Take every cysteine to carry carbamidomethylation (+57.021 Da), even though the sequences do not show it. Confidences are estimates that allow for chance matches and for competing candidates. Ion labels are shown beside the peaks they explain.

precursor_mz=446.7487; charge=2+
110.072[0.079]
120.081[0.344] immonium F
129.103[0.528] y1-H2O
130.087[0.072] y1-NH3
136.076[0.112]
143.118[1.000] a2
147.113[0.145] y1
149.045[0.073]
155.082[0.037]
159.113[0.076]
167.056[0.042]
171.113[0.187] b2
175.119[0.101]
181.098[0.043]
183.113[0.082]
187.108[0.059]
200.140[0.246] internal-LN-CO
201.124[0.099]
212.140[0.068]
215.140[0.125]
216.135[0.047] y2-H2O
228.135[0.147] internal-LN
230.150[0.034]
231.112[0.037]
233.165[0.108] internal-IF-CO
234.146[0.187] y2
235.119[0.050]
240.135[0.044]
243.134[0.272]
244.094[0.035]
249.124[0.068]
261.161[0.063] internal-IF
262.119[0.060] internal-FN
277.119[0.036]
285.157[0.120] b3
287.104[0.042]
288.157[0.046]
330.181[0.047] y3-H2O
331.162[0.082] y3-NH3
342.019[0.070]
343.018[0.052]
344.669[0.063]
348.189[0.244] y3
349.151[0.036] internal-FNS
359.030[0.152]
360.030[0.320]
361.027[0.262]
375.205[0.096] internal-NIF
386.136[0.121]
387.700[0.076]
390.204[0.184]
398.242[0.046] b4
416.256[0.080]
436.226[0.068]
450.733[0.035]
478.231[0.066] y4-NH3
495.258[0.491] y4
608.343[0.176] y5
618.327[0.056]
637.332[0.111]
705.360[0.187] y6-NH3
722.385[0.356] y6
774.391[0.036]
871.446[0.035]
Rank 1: GLNIFNSK (very strong, 99%)
Precursor mass error: +1.6 ppm
Share of listed intensity explained: 60%
Bonds covered: 6 of 7
Precursor neutral mass: 891.483 Da

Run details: Proteins were cut into peptides with trypsin. Acquisition details: instrument Orbitrap Fusion Lumos, fragmentation HCD.